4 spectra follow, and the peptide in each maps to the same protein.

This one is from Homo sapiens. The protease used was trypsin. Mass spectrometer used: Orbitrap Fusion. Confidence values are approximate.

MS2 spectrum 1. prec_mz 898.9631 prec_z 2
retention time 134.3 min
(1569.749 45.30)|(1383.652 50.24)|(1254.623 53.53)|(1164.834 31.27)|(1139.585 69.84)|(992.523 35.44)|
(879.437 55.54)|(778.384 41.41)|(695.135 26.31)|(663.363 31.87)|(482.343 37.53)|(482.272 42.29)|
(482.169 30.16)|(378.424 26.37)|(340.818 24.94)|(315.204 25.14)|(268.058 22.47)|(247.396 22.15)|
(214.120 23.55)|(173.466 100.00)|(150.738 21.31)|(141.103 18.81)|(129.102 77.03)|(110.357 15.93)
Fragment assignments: 315.204 (b3); 663.363 (y5); 778.384 (y6); 879.437 (y7); 992.523 (y8); 1139.585 (y9); 1254.623 (y10); 1383.652 (y11); 1569.749 (y13)
Best match: KVSVEDFLTDLNNFR (99%)

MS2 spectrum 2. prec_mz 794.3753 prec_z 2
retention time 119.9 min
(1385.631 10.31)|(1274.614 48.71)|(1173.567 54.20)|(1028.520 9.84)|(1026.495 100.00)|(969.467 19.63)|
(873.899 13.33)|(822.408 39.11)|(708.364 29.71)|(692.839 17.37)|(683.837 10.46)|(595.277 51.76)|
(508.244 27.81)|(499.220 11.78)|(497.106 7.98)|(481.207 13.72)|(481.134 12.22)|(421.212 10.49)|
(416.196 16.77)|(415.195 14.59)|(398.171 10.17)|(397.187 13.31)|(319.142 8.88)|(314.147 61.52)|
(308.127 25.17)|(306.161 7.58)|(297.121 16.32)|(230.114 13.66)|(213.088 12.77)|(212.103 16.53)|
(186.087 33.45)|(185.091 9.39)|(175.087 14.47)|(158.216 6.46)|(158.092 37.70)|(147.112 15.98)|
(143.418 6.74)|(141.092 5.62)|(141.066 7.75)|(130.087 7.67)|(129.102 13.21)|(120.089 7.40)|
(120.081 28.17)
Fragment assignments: 120.081 (imm(F)); 129.102 (y1-H2O); 130.087 (y1-NH3); 147.112 (y1); 158.092 (a2); 186.087 (b2); 212.103 (internal QT-H2O); 230.114 (internal QT); 297.121 (b3-NH3); 308.127 (y2); 314.147 (b3); 319.142 (internal GFN); 397.187 (b4-H2O); 398.171 (b4-NH3); 415.195 (b4); 421.212 (y3); 508.244 (y4); 595.277 (y5); 692.839 (y12-H2O^2); 708.364 (y6); 822.408 (y7); 969.467 (y8); 1026.495 (y9); 1173.567 (y10); 1274.614 (y11); 1385.631 (y12-NH3)
Best match: NAQTFGFNLSSLC[Carboxymethyl]K (99%)

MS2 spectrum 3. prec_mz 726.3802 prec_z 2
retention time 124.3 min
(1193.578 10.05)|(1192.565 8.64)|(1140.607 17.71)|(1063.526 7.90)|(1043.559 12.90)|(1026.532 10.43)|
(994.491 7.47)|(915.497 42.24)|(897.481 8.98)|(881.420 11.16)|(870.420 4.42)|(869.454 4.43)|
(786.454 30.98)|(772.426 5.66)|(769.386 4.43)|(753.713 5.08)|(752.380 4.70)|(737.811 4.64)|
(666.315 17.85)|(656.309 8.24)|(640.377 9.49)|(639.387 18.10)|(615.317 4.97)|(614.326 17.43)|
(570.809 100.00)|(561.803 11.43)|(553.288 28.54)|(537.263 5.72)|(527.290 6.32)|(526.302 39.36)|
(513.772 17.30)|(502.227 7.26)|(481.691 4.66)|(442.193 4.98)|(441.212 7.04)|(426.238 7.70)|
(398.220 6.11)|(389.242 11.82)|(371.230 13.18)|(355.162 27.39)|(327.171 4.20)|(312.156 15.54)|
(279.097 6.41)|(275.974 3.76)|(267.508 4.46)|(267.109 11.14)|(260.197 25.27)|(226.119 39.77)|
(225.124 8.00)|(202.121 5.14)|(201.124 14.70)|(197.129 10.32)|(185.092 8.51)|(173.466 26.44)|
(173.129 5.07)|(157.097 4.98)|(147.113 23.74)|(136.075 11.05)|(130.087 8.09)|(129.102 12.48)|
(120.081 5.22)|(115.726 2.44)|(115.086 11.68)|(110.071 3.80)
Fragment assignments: 110.071 (imm(H)); 120.081 (imm(F)); 129.102 (y1-H2O); 130.087 (y1-NH3); 147.113 (y1); 157.097 (internal SP-CO); 173.129 (internal IS-CO); 185.092 (internal SP); 197.129 (a2); 201.124 (internal IS); 225.124 (b2); 226.119 (internal PQ); 260.197 (y2); 267.109 (internal HE); 312.156 (b3); 355.162 (internal PQE); 371.230 (y3-H2O); 389.242 (y3); 398.220 (internal FIH); 426.238 (internal ISPQ); 442.193 (internal SPQE); 513.772 (y8-NH3^2); 526.302 (y4); 537.263 (b5); 561.803 (y9-H2O^2); 570.809 (y9^2); 614.326 (y10^2); 615.317 (internal PQEFI); 639.387 (y5); 666.315 (b6); 752.380 (internal PQEFIH); 786.454 (y6); 897.481 (y7-H2O); 915.497 (y7); 1026.532 (y8-NH3); 1043.559 (y8); 1063.526 (b9); 1140.607 (y9); 1192.565 (b10)
Best match: [Gln->pyro-Glu]-QISPQEFIHELK (99%)

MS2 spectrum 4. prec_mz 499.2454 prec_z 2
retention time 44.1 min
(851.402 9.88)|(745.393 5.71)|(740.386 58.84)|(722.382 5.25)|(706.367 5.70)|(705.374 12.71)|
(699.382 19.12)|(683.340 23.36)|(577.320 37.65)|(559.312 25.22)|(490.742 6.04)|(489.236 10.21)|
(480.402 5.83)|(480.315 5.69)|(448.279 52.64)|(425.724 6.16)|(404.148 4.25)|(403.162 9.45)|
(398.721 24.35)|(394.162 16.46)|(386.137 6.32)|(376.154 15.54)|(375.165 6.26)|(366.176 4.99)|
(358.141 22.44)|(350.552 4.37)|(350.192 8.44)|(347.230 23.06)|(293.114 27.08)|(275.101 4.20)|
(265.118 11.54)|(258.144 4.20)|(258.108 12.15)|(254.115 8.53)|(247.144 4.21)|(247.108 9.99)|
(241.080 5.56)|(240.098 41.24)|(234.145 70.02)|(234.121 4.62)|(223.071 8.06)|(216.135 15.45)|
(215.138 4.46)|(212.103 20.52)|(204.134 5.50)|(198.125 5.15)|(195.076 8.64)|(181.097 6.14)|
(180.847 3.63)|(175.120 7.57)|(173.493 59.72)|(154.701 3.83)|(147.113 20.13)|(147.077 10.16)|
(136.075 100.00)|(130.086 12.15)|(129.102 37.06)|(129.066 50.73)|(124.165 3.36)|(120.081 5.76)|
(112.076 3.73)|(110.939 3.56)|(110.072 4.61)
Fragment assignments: 129.102 (y1-H2O); 130.086 (y1-NH3); 136.075 (imm(Y)); 147.113 (y1); 215.138 (internal TL); 216.135 (y2-H2O); 234.145 (y2); 240.098 (b2-H2O); 241.080 (b2-NH3); 258.108 (b2); 265.118 (internal YE-CO); 275.101 (internal YE-H2O); 293.114 (internal YE); 347.230 (y3); 376.154 (internal YET-H2O); 394.162 (internal YET); 403.162 (b3-H2O); 404.148 (b3-NH3); 425.724 (y7-H2O^2); 448.279 (y4); 559.312 (y5-H2O); 577.320 (y5); 722.382 (y6-H2O); 740.386 (y6)
Best match: EQYETLSK (99%)

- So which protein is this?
  Protein diaphanous homolog 3 (DIAPH3, Q9NSV4).

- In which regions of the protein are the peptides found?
  QISPQEFIHELK (173-184), NAQTFGFNLSSLCK (856-869), EQYETLSK (962-969), KVSVEDFLTDLNNFR (991-1005).

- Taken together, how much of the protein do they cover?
  49 of 1193 amino acid residues (4%).